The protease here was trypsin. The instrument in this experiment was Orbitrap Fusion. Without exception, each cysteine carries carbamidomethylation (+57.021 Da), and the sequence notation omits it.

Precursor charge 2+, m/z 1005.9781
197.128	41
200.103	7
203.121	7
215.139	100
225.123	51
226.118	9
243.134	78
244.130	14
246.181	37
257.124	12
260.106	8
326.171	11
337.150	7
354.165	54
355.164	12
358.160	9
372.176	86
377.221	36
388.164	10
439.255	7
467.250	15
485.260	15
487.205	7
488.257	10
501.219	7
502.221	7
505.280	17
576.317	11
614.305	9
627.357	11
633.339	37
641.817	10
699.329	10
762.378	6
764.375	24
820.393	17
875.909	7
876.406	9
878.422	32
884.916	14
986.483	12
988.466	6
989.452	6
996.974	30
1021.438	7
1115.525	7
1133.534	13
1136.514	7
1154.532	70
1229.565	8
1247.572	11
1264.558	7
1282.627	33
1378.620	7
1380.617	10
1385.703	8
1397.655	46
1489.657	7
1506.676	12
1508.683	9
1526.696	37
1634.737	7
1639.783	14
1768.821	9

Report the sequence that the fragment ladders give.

Precursor neutral mass is 2009.942 Da (m/z 1005.9781, charge state 2+).

y series, read from the C-terminus, beginning at water plus a proton (19.018):
y2 246.181: +227.163 = tentatively K + V, order unknown
y3 377.221: +131.040 = M
y4 505.280: +128.059 = Q
y5 576.317: +71.037 = A
y6 633.339: +57.022 = G
y7 764.375: +131.036 = M
y8 878.422: +114.047 = N
y10 1154.532: +276.110 = tentatively E + F, order unknown
y11 1282.627: +128.095 = K
y12 1397.655: +115.028 = D
y13 1526.696: +129.041 = E
y14 1639.783: +113.087 = L/I
y15 1768.821: +129.038 = E
Delta mass, final y ion to intact peptide (MH+): 242.13 = tentatively E + L/I, or K + N, order unknown

b ions in order from the N-terminus, measured from a proton (1.007):
b2 243.134: +242.127 = tentatively E + L/I, or K + N, order unknown
b3 372.176: +129.042 = E
b4 485.260: +113.084 = L/I
b5 614.305: +129.045 = E
b ion 1133.534: +519.229 = a gap that this step does not resolve
b ion 1247.572: +114.038 = N
b ion 1378.620: +131.048 = M
b ion 1506.676: +128.056 = tentatively Q, or A + G, order unknown
b ion 1634.737: +128.061 = Q
Step from the final b ion to the whole peptide (MH+ - H2O): 358.20 = a gap that this step does not resolve

Partial sequence: [242.127]ELEDK[276.110]NMGAQM[227.163]. L = Leu or Ile.

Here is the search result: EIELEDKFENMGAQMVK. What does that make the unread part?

Gap 242.127 -> EI (242.127)
Gap 276.110 -> FE (276.111)
Gap 227.163 -> VK (227.163)
The peptide's calculated mass is 2009.944 Da.

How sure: 0.99
Explained peaks: internal AQ (200.103), a2 (215.139), b2-H2O (225.123), b2 (243.134), internal DK (244.130), y2 (246.181), internal GAQ (257.124), internal QM (260.106), b3-H2O (354.165), internal LED (358.160), b3 (372.176), y3 (377.221), internal MGAQ (388.164), b4-H2O (467.250), b4 (485.260), internal ELED (487.205), y4-NH3 (488.257), y4 (505.280), y5 (576.317), b5 (614.305), y6 (633.339), y11++ (641.817), y12++ (699.329), y7 (764.375), y14++ (820.393), y15-H2O++ (875.909), y15-NH3++ (876.406), y8 (878.422), y15++ (884.916), b8-H2O (986.483), y9-H2O (989.452), p-H2O++ (996.974), b9-H2O (1115.525), b9 (1133.534), y10-H2O (1136.514), y10 (1154.532), b10-H2O (1229.565), b10 (1247.572), y11 (1282.627), b11 (1378.620), y12-NH3 (1380.617), y12 (1397.655), b13-NH3 (1489.657), b13 (1506.676), y13-H2O (1508.683), y13 (1526.696), b14 (1634.737), y14 (1639.783), y15 (1768.821)